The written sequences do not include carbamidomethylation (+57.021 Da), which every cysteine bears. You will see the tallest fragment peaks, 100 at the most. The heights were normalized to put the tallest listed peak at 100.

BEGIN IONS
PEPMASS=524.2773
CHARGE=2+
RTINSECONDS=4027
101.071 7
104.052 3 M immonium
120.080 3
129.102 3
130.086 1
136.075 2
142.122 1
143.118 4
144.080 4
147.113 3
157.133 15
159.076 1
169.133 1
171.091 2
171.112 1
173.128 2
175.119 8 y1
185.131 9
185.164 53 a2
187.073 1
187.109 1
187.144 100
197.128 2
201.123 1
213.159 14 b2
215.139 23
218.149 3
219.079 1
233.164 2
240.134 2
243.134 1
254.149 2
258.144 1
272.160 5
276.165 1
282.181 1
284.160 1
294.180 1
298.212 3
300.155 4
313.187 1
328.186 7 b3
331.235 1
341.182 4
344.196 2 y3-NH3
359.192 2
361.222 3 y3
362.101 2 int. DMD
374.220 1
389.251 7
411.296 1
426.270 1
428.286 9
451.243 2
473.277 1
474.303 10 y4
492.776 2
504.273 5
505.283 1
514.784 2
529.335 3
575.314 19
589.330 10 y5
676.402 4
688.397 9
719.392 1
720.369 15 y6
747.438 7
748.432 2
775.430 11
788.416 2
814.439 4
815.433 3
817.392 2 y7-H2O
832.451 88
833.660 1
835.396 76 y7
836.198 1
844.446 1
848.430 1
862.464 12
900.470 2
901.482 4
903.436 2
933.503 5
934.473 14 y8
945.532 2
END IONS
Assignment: LVDMDLSVR
Confidence in the match: secure, 99%
PTMs: none | Formula: C44H78N12O15S | Explained intensity: 33% | Bonds covered: 7 of 8 | Observed mass: 1046.540 Da
Probably mixed in: TLGSIADLTR, 2+, precursor 523.80. Ions: b2 215.139, b3 272.160, y2 276.165, b4 359.192, y3 389.251, y4 504.273, y5 575.314, y6 688.397, y7 775.430, y8 832.451, y9 945.532

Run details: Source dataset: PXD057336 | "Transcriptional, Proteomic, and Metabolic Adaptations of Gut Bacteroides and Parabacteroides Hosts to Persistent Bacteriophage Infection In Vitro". The protease used was trypsin. Spectra from Orbitrap Exploris 480, fragmentation method HCD.